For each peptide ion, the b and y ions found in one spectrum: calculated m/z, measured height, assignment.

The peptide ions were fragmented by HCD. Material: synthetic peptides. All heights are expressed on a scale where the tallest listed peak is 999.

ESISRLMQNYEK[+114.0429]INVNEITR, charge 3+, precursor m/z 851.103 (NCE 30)
175.119 100 y1
217.082 30 b2
276.167 80 y2
389.251 70 y3
423.227 50 y7^2
518.293 70 y4
573.299 50 b5
600.838 100 y9^2
632.336 280 y5
686.383 80 b6
731.405 240 y6
746.891 30 y11^2
797.388 110 b12^2
817.424 160 b7
845.448 999 y7
853.930 40 b13^2
945.482 170 b8
958.532 490 y8
1059.525 220 b9
1111.571 100 y17^2
1200.670 150 y9
1211.629 40 y19^2
1222.589 100 b10
1329.712 80 y10
1351.631 180 b11

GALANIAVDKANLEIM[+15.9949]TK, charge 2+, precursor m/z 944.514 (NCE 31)
147.113 187 y1
242.150 562 b3
248.160 312 y2
313.187 375 b4
395.196 500 y3
427.230 375 b5
508.280 312 y4
540.314 437 b6
611.351 187 b7
637.323 187 y5
674.861 125 y12^2
710.420 187 b8
788.424 250 y14^2
823.943 250 y15^2
864.450 187 y7
880.485 125 y16^2
935.487 624 y8
1024.579 187 b11
1063.582 312 y9
1138.621 250 b12
1178.609 500 y10
1277.677 375 y11
1348.714 999 y12
1575.841 187 y14

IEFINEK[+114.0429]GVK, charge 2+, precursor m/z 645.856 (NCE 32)
147.113 120 y1
243.134 879 b2
246.181 30 y2
303.203 110 y3
390.202 250 b3
451.259 20 y7^2
503.286 30 b4
524.793 90 y8^2
545.341 220 y4
589.314 40 y9^2
674.383 180 y5
746.372 50 b6
788.426 939 y6
901.510 509 y7
1048.579 999 y8
1177.621 250 y9

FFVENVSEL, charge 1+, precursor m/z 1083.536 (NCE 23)
295.144 50 b2
348.177 40 y3
394.213 60 b3
447.245 10 y4
523.255 90 b4
561.288 130 y5
637.298 300 b5
690.330 130 y6
736.366 999 b6
789.399 70 y7
823.398 220 b7
952.441 350 b8